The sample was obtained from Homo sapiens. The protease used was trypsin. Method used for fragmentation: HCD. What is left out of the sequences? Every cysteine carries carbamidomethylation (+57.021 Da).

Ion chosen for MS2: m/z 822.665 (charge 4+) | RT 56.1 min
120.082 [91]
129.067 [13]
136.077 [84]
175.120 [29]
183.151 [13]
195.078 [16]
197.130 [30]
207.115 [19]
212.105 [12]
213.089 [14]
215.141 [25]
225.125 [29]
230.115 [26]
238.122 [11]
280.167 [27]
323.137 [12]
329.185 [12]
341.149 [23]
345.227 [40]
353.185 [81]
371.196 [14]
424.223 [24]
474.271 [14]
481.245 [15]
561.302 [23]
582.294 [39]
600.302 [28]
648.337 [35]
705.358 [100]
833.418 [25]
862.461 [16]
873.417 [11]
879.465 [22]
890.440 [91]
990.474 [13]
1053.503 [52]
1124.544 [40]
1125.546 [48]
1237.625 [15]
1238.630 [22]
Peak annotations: 175.120 y1 +R, 345.227 y3 +GL, 474.271 y4 +E, 561.302 y5 +S, 648.337 y6 +S, 705.358 y7 +G, 353.185 y7(2+), 833.418 y8 +Q, 890.440 y9 +G, 1053.503 y10 +Y, 1124.544 y11 +A, 1237.625 y12 +I, 371.196 b3 +ELQ, 600.302 b6 +AGT, 873.417 y9-NH3, 225.125 b2-H2O, 424.223 b4-H2O, 481.245 b5-H2O, 582.294 b6-H2O, 879.465 b9-H2O, 215.141 a2, 129.067 internal-AG, 212.105 internal-TQ-H2O, 230.115 internal-TQ, 329.185 internal-TQV, 120.082 F immonium, 136.077 Y immonium, 1125.546 y11 13C, 1238.630 y12 13C
Sequence: ELQAGTPLSLFGDTYETQVIAYGQGSSEGLR [90%]
Cleavages seen: 13 of 30
Protein: 3-hydroxyanthranilate 3,4-dioxygenase (HAAO, P46952)
Location: 193-223
Precursor neutral mass: 3286.631 Da
Residues whose order the peaks leave open: E1-Q3, A4-T6, P7-V19, G29-L30